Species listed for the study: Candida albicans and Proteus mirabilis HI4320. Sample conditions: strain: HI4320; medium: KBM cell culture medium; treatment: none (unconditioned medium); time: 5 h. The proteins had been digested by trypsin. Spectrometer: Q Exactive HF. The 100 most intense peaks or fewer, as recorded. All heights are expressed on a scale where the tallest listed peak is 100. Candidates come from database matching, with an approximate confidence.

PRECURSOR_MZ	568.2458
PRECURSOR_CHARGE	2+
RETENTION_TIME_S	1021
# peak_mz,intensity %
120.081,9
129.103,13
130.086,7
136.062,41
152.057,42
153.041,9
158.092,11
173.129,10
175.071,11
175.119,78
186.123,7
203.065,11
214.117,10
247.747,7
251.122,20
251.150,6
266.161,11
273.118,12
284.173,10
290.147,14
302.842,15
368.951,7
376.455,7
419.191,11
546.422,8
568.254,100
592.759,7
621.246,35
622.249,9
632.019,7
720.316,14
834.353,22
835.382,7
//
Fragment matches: {"175.12": "y1 +R", "290.15": "y2 +D", "419.19": "y3 +E", "621.25": "y5 +SD", "720.32": "y6 +V", "834.35": "y7 +N", "203.07": "b2 +SD", "158.09": "y1-NH3", "273.12": "y2-NH3", "175.07": "a2", "186.12": "int VN-CO", "214.12": "int VN", "622.25": "y5 isotope"}
Sequences that fit:
#1 SDVNVSDEDR: secure
Precursor mass error: -1.6 ppm; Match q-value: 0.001; Organism: Proteus mirabilis; Specificity: one end was not made by the enzyme; Stretches of unproven order: S1-D2, S6-D7